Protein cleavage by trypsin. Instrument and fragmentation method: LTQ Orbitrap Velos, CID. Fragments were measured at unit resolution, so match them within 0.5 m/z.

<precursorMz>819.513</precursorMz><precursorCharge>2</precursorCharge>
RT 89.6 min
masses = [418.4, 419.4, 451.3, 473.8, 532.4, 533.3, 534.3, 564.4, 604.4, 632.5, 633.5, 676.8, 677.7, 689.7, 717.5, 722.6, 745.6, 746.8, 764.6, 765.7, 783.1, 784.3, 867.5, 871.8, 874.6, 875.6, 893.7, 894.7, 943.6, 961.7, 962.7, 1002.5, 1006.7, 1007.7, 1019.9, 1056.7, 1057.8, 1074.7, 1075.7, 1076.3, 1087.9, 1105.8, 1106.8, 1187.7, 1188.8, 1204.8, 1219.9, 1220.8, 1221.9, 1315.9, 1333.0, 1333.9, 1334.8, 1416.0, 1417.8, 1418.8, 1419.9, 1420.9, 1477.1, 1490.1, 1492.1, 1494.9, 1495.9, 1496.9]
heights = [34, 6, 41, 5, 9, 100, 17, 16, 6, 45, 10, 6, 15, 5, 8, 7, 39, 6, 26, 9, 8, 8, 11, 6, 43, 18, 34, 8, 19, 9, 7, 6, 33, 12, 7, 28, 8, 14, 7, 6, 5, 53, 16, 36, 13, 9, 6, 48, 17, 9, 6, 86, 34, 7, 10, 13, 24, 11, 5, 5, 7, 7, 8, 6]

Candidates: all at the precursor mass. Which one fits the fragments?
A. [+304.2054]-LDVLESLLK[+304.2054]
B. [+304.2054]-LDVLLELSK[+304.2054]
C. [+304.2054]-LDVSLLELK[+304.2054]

[+304.2054]-LDVLESLLK[+304.2054] (A).

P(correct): 0.99
Peak assignments: 418.4 b1; 419.4 b1 isotope; 451.3 y1; 533.3 b2; 534.3 b2 isotope; 564.4 y2; 604.4 a3; 632.5 b3; 633.5 b3 isotope; 677.7 y3; 717.5 a4; 745.6 b4; 746.8 b4 isotope; 764.6 y4; 765.7 y4 isotope; 874.6 b5; 893.7 y5; 894.7 y5 isotope; 943.6 b6-H2O; 961.7 b6; 962.7 b6 isotope; 1006.7 y6; 1007.7 y6 isotope; 1056.7 b7-H2O; 1057.8 b7-H2O isotope; 1074.7 b7; 1075.7 b7 isotope; 1087.9 y7-H2O; 1105.8 y7; 1106.8 y7 isotope; 1187.7 b8; 1188.8 b8 isotope; 1220.8 y8; 1221.9 y8 isotope